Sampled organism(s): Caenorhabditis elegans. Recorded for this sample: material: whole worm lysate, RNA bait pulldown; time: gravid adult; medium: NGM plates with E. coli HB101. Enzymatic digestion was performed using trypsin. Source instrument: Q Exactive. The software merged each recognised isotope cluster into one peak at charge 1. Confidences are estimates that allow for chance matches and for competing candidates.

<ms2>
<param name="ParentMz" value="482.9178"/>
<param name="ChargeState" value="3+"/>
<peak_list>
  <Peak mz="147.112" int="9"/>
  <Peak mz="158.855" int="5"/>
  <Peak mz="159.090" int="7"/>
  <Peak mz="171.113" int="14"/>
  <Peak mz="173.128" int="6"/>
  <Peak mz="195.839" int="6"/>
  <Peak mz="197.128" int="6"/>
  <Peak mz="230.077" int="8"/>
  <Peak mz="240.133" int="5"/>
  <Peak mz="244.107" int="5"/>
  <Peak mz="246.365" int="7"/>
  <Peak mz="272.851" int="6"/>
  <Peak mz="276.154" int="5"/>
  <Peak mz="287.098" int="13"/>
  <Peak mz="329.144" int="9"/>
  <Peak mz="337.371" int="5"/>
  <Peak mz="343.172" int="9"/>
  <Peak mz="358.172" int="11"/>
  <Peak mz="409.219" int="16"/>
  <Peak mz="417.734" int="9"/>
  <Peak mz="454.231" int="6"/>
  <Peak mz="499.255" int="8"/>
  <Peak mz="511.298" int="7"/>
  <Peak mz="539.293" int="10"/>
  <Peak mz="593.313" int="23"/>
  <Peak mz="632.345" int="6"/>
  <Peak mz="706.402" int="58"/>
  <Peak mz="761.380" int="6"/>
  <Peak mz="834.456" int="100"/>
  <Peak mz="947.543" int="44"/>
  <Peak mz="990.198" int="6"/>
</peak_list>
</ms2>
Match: GREPVFEGWIEK
Match probability: 90%
Also possible: none found
Calculated monoisotopic mass: 1445.7303 Da | Precursor error: +0.9 ppm | Backbone bonds with an ion: 6 of 11 | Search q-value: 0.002 | Observed mass: 1445.732 Da
Fragment ions: [(147.11, "y1"), (159.09, "W immonium"), (276.15, "y2"), (343.17, "b3"), (511.30, "a5"), (539.29, "b5"), (632.35, "y5"), (761.38, "y6")]